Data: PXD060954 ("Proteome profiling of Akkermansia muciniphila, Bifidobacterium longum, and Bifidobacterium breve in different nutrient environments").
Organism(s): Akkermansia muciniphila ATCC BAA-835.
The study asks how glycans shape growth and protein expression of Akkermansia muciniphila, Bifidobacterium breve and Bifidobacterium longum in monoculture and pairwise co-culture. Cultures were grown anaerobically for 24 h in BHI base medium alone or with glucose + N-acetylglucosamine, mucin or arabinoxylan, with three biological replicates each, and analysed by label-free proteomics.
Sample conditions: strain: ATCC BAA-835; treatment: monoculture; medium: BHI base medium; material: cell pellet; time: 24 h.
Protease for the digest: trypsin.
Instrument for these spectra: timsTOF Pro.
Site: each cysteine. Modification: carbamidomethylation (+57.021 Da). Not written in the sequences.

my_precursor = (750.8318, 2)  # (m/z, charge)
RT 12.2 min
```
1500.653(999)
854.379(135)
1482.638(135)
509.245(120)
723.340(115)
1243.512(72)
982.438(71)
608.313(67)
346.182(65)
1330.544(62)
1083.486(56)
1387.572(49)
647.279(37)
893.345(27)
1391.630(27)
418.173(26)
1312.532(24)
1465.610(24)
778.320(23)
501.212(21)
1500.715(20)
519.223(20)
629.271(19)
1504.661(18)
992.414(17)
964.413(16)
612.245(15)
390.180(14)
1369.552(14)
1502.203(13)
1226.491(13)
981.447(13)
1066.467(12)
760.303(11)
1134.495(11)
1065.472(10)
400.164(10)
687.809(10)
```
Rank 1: LGSCTQMDVYGNR, almost certain
Calculated mass: 1499.6497 Da; Mass error: -0.4 ppm; Intensity explained: 88%; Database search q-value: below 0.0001; From protein: Prepilin-type N-terminal cleavage/methylation domain-containing protein (Amuc_1525, B2ULF9); Location: 274-286; Taxon: Akkermansia muciniphila; Order not fixed by the main ion series: G11-R13
Fragment annotation:
y3: 346.18
y4: 509.25
y5: 608.31
y6: 723.34
y7: 854.38
y8: 982.44
y9: 1083.49
y10: 1243.51
y11: 1330.54
y12: 1387.57
b4: 418.17
b5: 519.22
b6: 647.28
b7: 778.32
b8: 893.35
b9: 992.41
y9-H2O: 1065.47
y9-NH3: 1066.47
y10-NH3: 1226.49
y11-H2O: 1312.53
y12-H2O: 1369.55
b4-H2O: 400.16
b5-H2O: 501.21
b6-H2O: 629.27
b7-H2O: 760.30
a4: 390.18
a9: 964.41
precursor: 1500.65